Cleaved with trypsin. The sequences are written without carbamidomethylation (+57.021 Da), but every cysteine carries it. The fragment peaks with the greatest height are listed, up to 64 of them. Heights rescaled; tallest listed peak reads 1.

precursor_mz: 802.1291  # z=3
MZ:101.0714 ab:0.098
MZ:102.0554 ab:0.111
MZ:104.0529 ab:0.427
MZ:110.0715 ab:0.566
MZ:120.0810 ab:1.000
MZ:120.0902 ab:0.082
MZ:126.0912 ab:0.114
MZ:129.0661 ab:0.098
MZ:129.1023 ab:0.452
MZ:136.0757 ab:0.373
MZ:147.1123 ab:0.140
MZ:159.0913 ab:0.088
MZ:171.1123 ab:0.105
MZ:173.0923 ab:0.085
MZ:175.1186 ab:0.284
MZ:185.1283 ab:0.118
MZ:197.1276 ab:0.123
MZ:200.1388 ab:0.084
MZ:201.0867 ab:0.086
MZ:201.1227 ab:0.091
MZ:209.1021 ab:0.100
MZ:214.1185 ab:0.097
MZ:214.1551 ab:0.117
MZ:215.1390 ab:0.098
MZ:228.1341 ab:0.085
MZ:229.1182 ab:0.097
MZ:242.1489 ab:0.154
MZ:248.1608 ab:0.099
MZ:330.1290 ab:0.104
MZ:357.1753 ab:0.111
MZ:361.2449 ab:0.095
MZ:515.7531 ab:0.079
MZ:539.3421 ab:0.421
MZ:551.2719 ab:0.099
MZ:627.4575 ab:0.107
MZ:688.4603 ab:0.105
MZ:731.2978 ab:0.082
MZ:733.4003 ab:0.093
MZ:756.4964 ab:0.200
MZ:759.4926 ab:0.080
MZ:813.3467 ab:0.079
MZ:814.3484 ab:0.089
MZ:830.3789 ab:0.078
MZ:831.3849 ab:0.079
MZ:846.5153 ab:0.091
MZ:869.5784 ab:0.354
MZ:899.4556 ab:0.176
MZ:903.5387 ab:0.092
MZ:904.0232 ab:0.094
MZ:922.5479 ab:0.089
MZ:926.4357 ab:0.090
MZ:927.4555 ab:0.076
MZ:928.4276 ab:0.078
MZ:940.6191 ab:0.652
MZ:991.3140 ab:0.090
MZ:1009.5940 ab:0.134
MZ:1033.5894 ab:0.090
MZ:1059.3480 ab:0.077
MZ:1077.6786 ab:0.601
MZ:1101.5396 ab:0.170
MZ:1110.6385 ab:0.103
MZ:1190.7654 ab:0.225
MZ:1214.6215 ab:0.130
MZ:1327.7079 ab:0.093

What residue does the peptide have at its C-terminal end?
Residue: arginine (R).

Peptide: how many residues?
The peptide is 22 residues long.

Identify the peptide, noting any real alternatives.
#1 GALDNKNSVMAILHALELLLIR: 99%

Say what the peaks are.
* 101.0714 = a2
* 102.0554 = immonium E
* 104.0529 = immonium M
* 110.0715 = immonium H
* 129.0661 = b2
* 175.1186 = y1
* 185.1283 = internal-AL
* 201.1227 = internal-LD-28
* 209.1021 = internal-HA
* 214.1551 = a3
* 229.1182 = internal-LD
* 242.1489 = b3
* 357.1753 = b4
* 515.7531 = b10^2+
* 539.3421 = y9^2+
* 551.2719 = b11^2+
* 627.4575 = y5
* 756.4964 = y6
* 846.5153 = y15^2+
* 869.5784 = y7
* 899.4556 = b9
* 903.5387 = y16^2+
* 940.6191 = y8
* 1077.6786 = y9
* 1101.5396 = b11
* 1190.7654 = y10
* 1214.6215 = b12
* 1327.7079 = b13
Likely co-fragmented peptide: QLMDNEVLMAFTSYATIILTK (3+, m/z 801.42): y1 147.1123, y2 248.1608, y3 361.2449, y6 688.4603, b6 731.2978, y7 759.4926, y9 1009.5940, y10 1110.6385